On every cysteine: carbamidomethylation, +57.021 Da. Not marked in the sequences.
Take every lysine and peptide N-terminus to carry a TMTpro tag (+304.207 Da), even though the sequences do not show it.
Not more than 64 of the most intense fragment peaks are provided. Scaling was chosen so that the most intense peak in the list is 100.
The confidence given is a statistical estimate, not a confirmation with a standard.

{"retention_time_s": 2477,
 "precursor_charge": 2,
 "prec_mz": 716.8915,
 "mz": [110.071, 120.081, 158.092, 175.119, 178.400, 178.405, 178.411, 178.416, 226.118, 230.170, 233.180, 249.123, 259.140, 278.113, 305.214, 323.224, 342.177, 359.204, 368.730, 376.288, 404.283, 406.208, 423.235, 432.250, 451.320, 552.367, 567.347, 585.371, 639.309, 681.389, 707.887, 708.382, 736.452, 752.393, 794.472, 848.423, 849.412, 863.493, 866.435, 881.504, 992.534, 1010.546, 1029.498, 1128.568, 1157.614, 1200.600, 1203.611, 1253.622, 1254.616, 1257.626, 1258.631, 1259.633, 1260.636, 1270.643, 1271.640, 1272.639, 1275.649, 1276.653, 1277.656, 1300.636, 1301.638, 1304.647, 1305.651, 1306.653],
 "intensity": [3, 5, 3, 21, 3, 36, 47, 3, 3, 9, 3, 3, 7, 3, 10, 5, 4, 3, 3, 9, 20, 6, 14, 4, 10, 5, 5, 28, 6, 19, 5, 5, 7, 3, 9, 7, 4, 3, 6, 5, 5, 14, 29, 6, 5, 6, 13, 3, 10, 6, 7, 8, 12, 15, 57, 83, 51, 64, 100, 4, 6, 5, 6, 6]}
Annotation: y(1) +R 175.119; y(3) +FT 423.235; y(5) +SE 639.309; y(6) +I 752.393; y(7) +N 866.435; y(8) +Y 1029.498; b(1) +V 404.283; b(2) +Y 567.347; b(3) +N 681.389; b(4) +I 794.472; b(5) +S 881.504; b(6) +E 1010.546; b(7) +F 1157.614; y(1)-NH3 158.092; y(2)-NH3 259.140; y(3)-NH3 406.208; y(7)-H2O 848.423; y(7)-NH3 849.412; b(5)-H2O 863.493; b(6)-H2O 992.534; a(1) 376.288; precursor-H2O^2+ 707.887; precursor-NH3^2+ 708.382; Imm-F 120.081; tag ion 305.214
Possible identities:
#1 VYNISEFTR	0.99
Modifications: only the fixed ones; Calculated monoisotopic mass: 1431.7683 Da; Mass error: +0.1 ppm; Matched intensity: 26%; Bonds covered: 8 of 8; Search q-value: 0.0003; Source protein: Acyl-CoA (8-3)-desaturase (FADS1, O60427)

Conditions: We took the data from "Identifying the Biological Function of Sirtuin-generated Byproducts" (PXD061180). Taxon: Homo sapiens. Sample details: strain: HCT116; material: cell lysate; extract: soluble fraction after 48-58 °C heat gradient; multiplexed treatments: water control, O-acetyl-ADP-ribose, ADP-ribose, nicotinamide, NAD, AMP (1 mM each). The proteins were cleaved with trypsin. MS instrument: Orbitrap Fusion Lumos | fragmentation: HCD.